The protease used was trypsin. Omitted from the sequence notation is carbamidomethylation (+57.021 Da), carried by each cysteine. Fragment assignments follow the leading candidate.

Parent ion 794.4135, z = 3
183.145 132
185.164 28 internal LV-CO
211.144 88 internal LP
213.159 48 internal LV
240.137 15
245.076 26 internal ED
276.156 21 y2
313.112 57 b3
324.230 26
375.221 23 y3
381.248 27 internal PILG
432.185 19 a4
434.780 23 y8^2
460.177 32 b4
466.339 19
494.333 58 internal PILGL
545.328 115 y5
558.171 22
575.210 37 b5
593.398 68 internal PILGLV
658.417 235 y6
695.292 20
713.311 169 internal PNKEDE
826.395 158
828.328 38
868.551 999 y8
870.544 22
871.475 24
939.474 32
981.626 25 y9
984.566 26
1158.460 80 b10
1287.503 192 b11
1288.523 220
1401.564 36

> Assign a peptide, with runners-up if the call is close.
1. [Gln->pyro-Glu]-QSNFDPNKEDELLPILGLVEK (confidence 99%)

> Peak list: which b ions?
b3, b4, b5, b10 and b11.

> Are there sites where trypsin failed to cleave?
1, on the C-terminal side of K8.

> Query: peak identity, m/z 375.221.
m/z 375.221 is due to y3, that is, the last 3 residues (VEK), charge 1+.

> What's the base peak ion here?
For m/z 868.551, the assignment is y8: the last 8 residues (PILGLVEK), charge 1+.